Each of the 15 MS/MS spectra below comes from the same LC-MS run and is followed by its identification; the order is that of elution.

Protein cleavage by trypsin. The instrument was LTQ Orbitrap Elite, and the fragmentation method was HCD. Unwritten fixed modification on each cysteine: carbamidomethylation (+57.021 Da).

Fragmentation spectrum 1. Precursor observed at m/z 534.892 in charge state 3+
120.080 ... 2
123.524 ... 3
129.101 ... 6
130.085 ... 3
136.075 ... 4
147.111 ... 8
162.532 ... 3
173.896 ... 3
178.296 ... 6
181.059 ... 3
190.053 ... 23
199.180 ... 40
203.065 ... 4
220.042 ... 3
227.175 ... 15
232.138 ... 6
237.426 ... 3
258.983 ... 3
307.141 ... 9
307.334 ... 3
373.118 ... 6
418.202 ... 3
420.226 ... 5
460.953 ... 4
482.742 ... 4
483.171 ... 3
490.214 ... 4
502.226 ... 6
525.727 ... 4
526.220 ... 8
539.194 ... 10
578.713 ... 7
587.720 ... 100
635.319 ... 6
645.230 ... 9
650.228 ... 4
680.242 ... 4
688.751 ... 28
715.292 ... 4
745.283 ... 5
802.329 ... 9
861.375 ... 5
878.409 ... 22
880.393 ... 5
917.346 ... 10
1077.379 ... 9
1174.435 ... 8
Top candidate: IISDPCDSCHGEGR [high]
Modifications: only the fixed ones
Stretches of unproven order: C9-H10, G11-E12, G13-R14
Assigned peaks: {"199.180": "a2", "203.065": "int SD", "227.175": "b2", "232.138": "y2", "373.118": "int DPC", "418.202": "y4", "539.194": "y9(2+)", "578.713": "y10-18(2+)", "587.720": "y10(2+)", "645.230": "y11(2+)", "680.242": "y12-17(2+)", "688.751": "y12(2+)", "715.292": "y6", "745.283": "y13(2+)", "802.329": "y7", "917.346": "y8", "1077.379": "y9", "1174.435": "y10"}

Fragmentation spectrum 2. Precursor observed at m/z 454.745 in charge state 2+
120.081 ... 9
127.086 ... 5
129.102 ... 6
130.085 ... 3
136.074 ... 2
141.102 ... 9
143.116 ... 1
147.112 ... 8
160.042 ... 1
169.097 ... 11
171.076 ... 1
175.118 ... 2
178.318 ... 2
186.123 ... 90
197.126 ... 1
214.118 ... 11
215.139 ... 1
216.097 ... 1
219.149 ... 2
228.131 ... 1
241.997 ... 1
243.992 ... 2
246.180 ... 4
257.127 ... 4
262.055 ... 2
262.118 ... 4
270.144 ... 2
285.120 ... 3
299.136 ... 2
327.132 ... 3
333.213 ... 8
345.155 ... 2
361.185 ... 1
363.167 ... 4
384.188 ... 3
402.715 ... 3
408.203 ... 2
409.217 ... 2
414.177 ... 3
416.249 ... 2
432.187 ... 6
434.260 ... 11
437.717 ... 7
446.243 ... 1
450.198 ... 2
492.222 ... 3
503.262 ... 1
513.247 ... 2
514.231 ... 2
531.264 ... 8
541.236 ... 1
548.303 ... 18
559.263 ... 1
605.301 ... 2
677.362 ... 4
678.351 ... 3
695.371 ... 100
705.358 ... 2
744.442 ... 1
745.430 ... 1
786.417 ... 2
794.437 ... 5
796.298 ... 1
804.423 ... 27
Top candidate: NVFNTSVK [high]
Modifications: none
Stretches of unproven order: none
Assigned peaks: {"120.081": "imm. F", "129.102": "y1-18", "130.085": "y1-17", "147.112": "y1", "186.123": "a2", "214.118": "b2", "216.097": "int NT", "246.180": "y2", "262.118": "int FN", "333.213": "y3", "345.155": "int FNT-18", "361.185": "b3", "363.167": "int FNT", "416.249": "y4-18", "434.260": "y4", "450.198": "int FNTS", "548.303": "y5", "677.362": "y6-18", "678.351": "y6-17", "695.371": "y6", "794.437": "y7"}

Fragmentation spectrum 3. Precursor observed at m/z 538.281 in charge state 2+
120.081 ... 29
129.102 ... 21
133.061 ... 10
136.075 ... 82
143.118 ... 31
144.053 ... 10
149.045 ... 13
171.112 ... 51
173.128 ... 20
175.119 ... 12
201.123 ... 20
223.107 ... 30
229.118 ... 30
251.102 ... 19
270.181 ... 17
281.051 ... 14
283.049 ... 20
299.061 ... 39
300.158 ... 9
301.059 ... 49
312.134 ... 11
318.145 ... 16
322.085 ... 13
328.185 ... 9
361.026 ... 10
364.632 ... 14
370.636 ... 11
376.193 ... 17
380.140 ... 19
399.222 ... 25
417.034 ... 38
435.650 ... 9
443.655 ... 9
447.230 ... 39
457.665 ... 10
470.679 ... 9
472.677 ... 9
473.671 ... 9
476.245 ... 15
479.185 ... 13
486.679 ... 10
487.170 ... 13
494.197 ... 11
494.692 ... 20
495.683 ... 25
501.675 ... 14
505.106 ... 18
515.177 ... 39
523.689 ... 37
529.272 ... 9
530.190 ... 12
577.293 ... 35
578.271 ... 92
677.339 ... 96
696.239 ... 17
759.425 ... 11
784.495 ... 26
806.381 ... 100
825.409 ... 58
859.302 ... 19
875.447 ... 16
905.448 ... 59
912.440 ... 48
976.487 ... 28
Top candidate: VAVEVMASNR [high]
Modifications: none
Stretches of unproven order: S8-N9
Assigned peaks: {"143.118": "a2", "171.112": "b2", "175.119": "y1", "270.181": "b3", "300.158": "int AVE", "328.185": "int VEV", "376.193": "y3", "399.222": "b4", "447.230": "y4", "529.272": "prec-18(2+)", "578.271": "y5", "677.339": "y6", "806.381": "y7", "905.448": "y8", "976.487": "y9"}

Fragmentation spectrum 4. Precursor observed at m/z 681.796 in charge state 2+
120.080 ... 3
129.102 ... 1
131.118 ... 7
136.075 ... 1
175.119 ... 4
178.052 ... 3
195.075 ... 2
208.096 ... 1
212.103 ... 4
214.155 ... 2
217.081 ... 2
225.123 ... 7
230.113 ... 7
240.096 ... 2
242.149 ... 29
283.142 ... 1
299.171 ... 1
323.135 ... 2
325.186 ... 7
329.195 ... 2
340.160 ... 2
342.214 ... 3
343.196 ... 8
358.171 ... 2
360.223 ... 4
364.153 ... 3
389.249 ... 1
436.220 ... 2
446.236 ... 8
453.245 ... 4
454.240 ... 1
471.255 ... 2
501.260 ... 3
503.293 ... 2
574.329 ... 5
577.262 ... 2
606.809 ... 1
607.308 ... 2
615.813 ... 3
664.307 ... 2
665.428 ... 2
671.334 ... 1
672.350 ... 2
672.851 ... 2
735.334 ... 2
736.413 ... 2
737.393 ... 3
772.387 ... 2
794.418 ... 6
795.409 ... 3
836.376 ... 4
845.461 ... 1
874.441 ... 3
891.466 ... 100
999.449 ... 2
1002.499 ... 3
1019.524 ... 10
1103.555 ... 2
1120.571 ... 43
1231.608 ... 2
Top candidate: TDFYTASPDAM(+15.99)K [fairly high]
Modifications: oxidation on M11
Stretches of unproven order: T1-D2, P8-K12
Assigned peaks: {"120.080": "imm. F", "129.102": "y1-18", "136.075": "imm. Y", "217.081": "b2", "364.153": "b3", "577.262": "y5", "664.307": "y6", "671.334": "y7-64", "735.334": "y7", "772.387": "y8-64", "836.376": "y8", "999.449": "y9"}
Apparently also in the isolation window: IQTQPGYANTLR (2+), giving y1 175.119, b2 242.149, b3 343.196, y3 389.249, b4 471.255, y4 503.293, y5 574.329, y6 737.393, y7 794.418, y8 891.466, y9 1019.524, y10 1120.571

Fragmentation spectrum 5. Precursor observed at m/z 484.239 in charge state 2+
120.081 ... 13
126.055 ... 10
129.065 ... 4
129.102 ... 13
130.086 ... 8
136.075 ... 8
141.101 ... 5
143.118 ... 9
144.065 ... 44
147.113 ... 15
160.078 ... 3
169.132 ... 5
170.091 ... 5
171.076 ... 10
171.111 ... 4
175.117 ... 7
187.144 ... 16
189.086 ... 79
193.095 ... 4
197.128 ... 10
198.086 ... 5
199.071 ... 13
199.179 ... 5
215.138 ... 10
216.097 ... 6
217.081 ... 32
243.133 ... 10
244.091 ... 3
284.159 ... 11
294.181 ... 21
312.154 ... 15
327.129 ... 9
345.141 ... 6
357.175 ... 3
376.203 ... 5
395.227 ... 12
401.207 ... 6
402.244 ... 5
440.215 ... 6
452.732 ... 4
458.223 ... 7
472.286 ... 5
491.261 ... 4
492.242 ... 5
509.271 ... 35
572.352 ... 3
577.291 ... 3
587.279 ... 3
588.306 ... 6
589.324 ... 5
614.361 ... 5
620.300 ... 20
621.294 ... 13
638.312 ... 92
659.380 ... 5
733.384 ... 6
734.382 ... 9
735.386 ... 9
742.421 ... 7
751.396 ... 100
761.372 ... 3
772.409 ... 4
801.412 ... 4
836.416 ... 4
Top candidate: DTLENTFK [high]
Modifications: none
Stretches of unproven order: D1-T2
Assigned peaks: {"120.081": "imm. F", "129.102": "y1-18", "130.086": "y1-17", "147.113": "y1", "187.144": "int TL-28", "189.086": "a2", "197.128": "int TL-18", "198.086": "int NT-18", "199.071": "b2-18", "215.138": "int TL", "216.097": "int NT", "217.081": "b2", "243.133": "int LE", "244.091": "int EN", "294.181": "y2", "312.154": "b3-18", "327.129": "int ENT-18", "345.141": "int ENT", "357.175": "int LEN", "376.203": "y6(2+)", "395.227": "y3", "458.223": "int TLEN", "491.261": "y4-18", "492.242": "y4-17", "509.271": "y4", "620.300": "y5-18", "638.312": "y5", "733.384": "y6-18", "751.396": "y6"}

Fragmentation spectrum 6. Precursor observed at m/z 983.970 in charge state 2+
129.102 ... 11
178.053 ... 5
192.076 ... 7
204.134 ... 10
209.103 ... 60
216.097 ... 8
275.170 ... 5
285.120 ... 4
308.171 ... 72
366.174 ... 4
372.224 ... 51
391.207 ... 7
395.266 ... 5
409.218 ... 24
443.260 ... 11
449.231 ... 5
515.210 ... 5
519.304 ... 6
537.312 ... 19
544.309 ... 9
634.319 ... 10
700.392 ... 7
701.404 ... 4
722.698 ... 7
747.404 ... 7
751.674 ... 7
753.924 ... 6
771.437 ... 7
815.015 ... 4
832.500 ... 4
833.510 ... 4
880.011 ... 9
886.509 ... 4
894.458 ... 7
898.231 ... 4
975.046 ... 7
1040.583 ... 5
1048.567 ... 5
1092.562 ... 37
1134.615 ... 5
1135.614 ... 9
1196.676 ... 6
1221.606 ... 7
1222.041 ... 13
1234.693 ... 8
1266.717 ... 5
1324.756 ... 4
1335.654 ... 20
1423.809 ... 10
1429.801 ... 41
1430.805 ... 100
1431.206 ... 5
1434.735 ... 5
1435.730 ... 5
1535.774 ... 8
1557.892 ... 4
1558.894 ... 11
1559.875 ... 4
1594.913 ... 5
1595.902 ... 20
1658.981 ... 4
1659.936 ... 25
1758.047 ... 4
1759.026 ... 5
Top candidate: NTSETVNEPTFINANTSK [high]
Modifications: none
Stretches of unproven order: N1-T2, S3-E4, P9-T10, N13-A14, N15-K18
Assigned peaks: {"129.102": "y1-18", "216.097": "b2", "285.120": "b3-18", "449.231": "y4", "515.210": "b5-18", "634.319": "y6", "747.404": "y7", "894.458": "y8", "1092.562": "y10", "1221.606": "y11", "1335.654": "y12", "1434.735": "y13", "1435.730": "y13+i", "1535.774": "y14"}

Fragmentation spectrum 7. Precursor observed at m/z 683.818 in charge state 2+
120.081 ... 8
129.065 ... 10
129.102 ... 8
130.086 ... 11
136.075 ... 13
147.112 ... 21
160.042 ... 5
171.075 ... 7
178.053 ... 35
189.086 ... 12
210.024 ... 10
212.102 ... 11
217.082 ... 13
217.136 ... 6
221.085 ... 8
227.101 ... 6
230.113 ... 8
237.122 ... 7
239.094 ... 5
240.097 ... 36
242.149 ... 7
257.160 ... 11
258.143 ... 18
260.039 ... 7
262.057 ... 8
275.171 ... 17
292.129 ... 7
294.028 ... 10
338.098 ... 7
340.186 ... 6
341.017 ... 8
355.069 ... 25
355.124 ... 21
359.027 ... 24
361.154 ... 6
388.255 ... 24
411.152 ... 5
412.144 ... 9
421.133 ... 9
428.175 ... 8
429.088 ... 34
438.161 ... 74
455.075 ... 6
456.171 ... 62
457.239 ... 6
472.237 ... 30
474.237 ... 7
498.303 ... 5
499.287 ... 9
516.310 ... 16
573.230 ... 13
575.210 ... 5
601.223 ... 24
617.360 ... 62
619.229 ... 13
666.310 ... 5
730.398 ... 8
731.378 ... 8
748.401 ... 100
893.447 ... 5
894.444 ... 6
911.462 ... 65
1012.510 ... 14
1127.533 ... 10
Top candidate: (-17.03)-QQDTYMTQLQK [high]
Modifications: cyclisation to pyroglutamate on the N-terminus
Stretches of unproven order: Q1-Q2
Assigned peaks: {"129.102": "y1-18", "130.086": "y1-17", "136.075": "imm. Y", "147.112": "y1", "189.086": "int DT-28", "212.102": "a2", "217.082": "int DT", "230.113": "int TQ", "240.097": "b2", "242.149": "int QL", "257.160": "y2-18", "258.143": "y2-17", "275.171": "y2", "338.098": "b3-17", "355.124": "b3", "361.154": "int MTQ", "388.255": "y3", "428.175": "a4", "438.161": "b4-18", "456.171": "b4", "474.237": "int MTQL", "498.303": "y4-18", "499.287": "y4-17", "516.310": "y4", "601.223": "b5-18", "617.360": "y5", "619.229": "b5", "731.378": "y6-17", "748.401": "y6", "893.447": "y7-18", "894.444": "y7-17", "911.462": "y7", "1012.510": "y8", "1127.533": "y9"}

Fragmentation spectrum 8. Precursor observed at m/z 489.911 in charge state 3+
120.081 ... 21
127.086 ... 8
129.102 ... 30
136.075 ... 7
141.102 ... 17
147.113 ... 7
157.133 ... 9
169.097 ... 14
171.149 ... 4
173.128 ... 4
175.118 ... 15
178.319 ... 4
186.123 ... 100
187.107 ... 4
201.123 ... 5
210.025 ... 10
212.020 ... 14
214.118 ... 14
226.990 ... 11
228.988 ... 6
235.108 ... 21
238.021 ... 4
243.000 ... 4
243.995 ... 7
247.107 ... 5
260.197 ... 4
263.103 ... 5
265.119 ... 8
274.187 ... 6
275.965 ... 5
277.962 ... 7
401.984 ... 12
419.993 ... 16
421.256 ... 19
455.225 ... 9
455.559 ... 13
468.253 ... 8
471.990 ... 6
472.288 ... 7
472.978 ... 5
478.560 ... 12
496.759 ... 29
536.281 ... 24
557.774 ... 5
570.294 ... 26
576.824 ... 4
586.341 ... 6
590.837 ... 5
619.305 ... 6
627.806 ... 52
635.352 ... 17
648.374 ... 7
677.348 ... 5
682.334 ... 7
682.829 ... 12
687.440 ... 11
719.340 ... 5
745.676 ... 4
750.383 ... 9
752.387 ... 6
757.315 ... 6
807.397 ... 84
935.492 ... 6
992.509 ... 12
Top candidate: NVDFGKGDVDFVR [high]
Modifications: none
Stretches of unproven order: none
Assigned peaks: {"120.081": "imm. F", "175.118": "y1", "186.123": "a2", "214.118": "b2", "235.108": "int DF-28", "263.103": "int DF", "274.187": "y2", "421.256": "y3", "468.253": "y8(2+)", "496.759": "y9(2+)", "536.281": "y4", "570.294": "y10(2+)", "627.806": "y11(2+)", "635.352": "y5", "677.348": "y12(2+)", "750.383": "y6", "807.397": "y7", "935.492": "y8", "992.509": "y9"}

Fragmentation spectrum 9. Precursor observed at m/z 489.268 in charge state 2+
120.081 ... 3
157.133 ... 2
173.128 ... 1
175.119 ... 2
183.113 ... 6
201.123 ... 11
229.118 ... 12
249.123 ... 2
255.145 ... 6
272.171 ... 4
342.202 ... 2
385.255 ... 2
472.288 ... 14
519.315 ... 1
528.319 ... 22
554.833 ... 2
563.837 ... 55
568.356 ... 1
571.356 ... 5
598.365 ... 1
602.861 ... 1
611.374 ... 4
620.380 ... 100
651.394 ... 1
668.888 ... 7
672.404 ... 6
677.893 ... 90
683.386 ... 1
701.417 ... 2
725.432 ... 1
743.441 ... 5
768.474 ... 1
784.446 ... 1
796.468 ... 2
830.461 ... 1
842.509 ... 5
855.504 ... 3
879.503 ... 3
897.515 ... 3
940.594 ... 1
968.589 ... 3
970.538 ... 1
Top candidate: FENLLDVK [fairly high]
Modifications: none
Stretches of unproven order: N3-K8
Assigned peaks: {"120.081": "imm. F", "249.123": "a2", "342.202": "y6-18(2+)", "701.417": "y6", "830.461": "y7"}

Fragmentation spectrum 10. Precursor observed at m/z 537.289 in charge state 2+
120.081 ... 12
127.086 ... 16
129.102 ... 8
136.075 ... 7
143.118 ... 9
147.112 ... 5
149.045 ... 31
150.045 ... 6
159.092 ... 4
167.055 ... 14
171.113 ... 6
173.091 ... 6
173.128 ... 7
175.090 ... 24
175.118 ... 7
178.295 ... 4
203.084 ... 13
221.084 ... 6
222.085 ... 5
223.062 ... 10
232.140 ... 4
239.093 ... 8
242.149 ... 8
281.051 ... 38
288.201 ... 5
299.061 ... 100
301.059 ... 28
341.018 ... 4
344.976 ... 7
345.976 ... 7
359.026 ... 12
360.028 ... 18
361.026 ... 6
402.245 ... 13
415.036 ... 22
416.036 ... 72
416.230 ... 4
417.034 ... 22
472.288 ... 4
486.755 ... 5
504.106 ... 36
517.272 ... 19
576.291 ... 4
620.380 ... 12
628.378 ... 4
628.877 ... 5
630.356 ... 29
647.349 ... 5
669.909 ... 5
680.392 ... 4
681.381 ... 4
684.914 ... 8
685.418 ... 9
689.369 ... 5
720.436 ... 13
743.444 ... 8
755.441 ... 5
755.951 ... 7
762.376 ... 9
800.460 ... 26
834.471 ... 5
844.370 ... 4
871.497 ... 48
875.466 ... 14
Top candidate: AMAGLLDGIGR [high]
Modifications: none
Stretches of unproven order: A1-M2, G8-I9
Assigned peaks: {"175.090": "a2", "175.118": "y1", "203.084": "b2", "232.140": "y2", "242.149": "int AGL", "402.245": "y4", "517.272": "y5", "630.356": "y6", "743.444": "y7", "800.460": "y8", "871.497": "y9"}

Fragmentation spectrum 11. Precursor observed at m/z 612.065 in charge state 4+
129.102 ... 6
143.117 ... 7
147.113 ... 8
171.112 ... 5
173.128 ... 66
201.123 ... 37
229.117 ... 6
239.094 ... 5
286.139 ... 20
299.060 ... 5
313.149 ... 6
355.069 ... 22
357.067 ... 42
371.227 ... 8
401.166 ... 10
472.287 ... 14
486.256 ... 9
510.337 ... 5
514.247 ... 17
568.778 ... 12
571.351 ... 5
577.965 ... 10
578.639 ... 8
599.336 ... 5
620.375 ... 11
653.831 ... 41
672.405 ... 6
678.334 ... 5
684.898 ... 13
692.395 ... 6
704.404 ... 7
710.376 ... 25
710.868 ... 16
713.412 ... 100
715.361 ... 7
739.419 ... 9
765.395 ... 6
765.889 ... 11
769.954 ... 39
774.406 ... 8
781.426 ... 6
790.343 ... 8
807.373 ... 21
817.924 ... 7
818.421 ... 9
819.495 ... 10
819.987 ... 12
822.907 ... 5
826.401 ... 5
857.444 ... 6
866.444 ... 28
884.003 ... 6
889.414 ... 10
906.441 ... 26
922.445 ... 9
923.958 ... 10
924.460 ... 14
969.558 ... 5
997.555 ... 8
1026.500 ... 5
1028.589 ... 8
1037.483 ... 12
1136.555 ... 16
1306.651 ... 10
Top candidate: TVLGDIDPSQLGIVDCHDHLIK [high]
Modifications: only the fixed ones
Stretches of unproven order: T1-V2, L3-G4, G12-I13, C16-D18, H19-I21
Assigned peaks: {"129.102": "y1-18", "147.113": "y1", "173.128": "a2", "201.123": "b2", "286.139": "int LGD", "313.149": "int PSQ", "371.227": "b4", "401.166": "int GDID", "486.256": "b5", "510.337": "y4", "568.778": "y9(2+)", "577.965": "y15(3+)", "599.336": "b6", "653.831": "y11(2+)", "710.376": "y12(2+)", "765.395": "y13-18(2+)", "765.889": "y13-17(2+)", "774.406": "y13(2+)", "817.924": "y14(2+)", "818.421": "y14(2+)+i", "857.444": "y15-18(2+)", "866.444": "y15(2+)", "922.445": "y7", "923.958": "y16(2+)", "924.460": "y16(2+)+i", "1026.500": "b10", "1037.483": "y8", "1136.555": "y9", "1306.651": "y11"}

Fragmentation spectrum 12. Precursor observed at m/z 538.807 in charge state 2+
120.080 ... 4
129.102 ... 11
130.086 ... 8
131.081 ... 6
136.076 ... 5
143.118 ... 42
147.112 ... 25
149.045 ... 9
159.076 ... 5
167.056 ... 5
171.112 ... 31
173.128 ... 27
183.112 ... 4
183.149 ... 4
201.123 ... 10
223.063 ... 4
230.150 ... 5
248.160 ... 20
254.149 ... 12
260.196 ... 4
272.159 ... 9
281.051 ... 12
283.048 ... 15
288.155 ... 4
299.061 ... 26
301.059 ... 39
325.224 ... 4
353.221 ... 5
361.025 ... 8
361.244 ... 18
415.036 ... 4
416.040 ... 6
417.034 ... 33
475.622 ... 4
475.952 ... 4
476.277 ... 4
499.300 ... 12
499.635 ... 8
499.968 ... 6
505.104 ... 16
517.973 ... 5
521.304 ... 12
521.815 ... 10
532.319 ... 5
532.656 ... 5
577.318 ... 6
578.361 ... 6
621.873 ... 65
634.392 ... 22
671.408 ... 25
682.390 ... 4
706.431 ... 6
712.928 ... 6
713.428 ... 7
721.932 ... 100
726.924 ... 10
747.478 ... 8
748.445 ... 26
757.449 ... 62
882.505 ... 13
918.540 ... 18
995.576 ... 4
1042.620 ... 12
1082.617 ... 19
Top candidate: GTGNLLNFLK [fairly high]
Modifications: none
Stretches of unproven order: G1-T2, G3-N4, N7-F8
Assigned peaks: {"120.080": "imm. F", "129.102": "y1-18", "130.086": "y1-17", "131.081": "a2", "147.112": "y1", "159.076": "b2", "260.196": "y2", "521.304": "y4", "634.392": "y5", "747.478": "y6", "918.540": "y8"}

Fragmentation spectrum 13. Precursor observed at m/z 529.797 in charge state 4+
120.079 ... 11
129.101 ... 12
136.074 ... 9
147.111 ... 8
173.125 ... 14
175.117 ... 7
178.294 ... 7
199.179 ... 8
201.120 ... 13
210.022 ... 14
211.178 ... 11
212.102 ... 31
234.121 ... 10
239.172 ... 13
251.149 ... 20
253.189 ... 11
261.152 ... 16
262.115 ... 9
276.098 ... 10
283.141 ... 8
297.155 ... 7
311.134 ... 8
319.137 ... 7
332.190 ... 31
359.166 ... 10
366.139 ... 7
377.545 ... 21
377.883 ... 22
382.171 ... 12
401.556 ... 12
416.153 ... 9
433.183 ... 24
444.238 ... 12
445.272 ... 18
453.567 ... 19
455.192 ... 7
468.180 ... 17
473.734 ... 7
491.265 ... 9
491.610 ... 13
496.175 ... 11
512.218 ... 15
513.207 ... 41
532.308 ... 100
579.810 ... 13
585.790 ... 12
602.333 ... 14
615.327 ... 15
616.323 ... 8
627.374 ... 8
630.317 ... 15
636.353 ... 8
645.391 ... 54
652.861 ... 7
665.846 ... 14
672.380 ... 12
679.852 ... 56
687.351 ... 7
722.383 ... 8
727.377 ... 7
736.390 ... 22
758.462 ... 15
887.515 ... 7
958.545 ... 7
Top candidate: HLIHSDKDLVAELLSIANK [high]
Modifications: none
Stretches of unproven order: H1-L2, I3-D8, L9-V10
Assigned peaks: {"129.101": "y1-18", "147.111": "y1", "173.125": "int LS-28", "201.120": "int LS", "251.149": "b2", "261.152": "y2", "332.190": "y3", "445.272": "y4", "453.567": "b12(3+)", "473.734": "b8(2+)", "491.265": "b13(3+)", "532.308": "y5", "579.810": "b10(2+)", "615.327": "b11(2+)", "627.374": "y6-18", "645.391": "y6", "679.852": "b12(2+)", "727.377": "b13-18(2+)", "736.390": "b13(2+)", "758.462": "y7", "887.515": "y8", "958.545": "y9"}

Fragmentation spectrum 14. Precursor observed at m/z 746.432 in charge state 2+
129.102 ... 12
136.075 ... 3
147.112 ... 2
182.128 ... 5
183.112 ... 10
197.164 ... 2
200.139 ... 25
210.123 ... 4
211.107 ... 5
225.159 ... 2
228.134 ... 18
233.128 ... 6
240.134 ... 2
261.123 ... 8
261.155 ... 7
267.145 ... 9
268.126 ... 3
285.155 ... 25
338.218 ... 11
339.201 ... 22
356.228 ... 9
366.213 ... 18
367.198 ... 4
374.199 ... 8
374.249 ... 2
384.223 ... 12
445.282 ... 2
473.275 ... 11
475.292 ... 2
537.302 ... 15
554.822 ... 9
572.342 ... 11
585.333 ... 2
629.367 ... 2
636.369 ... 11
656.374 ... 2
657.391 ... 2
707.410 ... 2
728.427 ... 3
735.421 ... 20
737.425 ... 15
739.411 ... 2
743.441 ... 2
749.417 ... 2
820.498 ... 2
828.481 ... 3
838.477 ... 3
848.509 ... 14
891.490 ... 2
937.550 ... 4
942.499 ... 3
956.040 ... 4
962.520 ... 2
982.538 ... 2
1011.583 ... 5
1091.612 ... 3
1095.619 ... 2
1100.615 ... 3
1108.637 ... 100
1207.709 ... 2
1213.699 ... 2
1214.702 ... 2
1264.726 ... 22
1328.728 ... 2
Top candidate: QVGVPYIVVYLNK [high]
Modifications: none
Stretches of unproven order: Q1-V2, Y6-V8, Y10-L11
Assigned peaks: {"129.102": "y1-18", "136.075": "imm. Y", "147.112": "y1", "200.139": "a2", "210.123": "b2-18", "211.107": "b2-17", "228.134": "b2", "233.128": "int PY-28", "261.123": "int PY", "261.155": "y2", "267.145": "b3-18", "268.126": "b3-17", "285.155": "b3", "356.228": "y3-18", "366.213": "b4-18", "367.198": "b4-17", "384.223": "b4", "473.275": "int VPYI", "475.292": "int YIVV", "537.302": "y4", "554.822": "y9(2+)", "572.342": "int PYIVV", "636.369": "y5", "737.425": "prec-18(2+)", "739.411": "b7-18", "838.477": "b8-18", "937.550": "b9-18", "1011.583": "y8", "1091.612": "y9-17", "1100.615": "b10-18", "1108.637": "y9", "1207.709": "y10", "1213.699": "b11-18", "1214.702": "b11-18+i", "1264.726": "y11", "1328.728": "b12-17"}

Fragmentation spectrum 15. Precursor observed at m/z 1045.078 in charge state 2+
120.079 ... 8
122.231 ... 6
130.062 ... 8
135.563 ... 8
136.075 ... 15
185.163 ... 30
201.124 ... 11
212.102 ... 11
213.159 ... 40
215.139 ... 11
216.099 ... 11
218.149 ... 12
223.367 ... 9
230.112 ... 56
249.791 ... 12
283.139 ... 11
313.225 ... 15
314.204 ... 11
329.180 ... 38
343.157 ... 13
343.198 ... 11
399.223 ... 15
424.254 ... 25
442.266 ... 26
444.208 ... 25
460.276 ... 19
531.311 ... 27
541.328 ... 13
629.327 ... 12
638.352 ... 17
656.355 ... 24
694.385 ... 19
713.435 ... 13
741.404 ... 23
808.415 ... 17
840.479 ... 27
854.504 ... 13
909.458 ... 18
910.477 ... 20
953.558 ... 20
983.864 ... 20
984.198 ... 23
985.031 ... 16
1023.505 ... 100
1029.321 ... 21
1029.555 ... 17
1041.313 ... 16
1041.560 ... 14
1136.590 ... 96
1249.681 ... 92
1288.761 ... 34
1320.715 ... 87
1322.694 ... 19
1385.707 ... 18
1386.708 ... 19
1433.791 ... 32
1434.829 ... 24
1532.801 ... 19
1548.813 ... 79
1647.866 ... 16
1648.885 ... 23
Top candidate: VLTQVDLALINTNYALEAK [high]
Modifications: none
Stretches of unproven order: V1-L2, L16-E17, A18-K19
Assigned peaks: {"136.075": "imm. Y", "185.163": "a2", "201.124": "y2-17", "212.102": "int TQ-18", "213.159": "b2", "215.139": "int LT", "216.099": "int NT", "218.149": "y2", "230.112": "int TQ", "314.204": "b3", "329.180": "y3-18", "343.157": "int QVD", "343.198": "int LTQ", "399.223": "int VDLA", "424.254": "b4-18", "442.266": "b4", "444.208": "int TQVD", "460.276": "y4", "531.311": "y5", "541.328": "b5", "638.352": "b6-18", "656.355": "b6", "694.385": "y6", "808.415": "y7", "840.479": "b8", "909.458": "y8", "953.558": "b9", "1023.505": "y9", "1136.590": "y10", "1249.681": "y11", "1320.715": "y12", "1433.791": "y13", "1548.813": "y14", "1647.866": "y15"}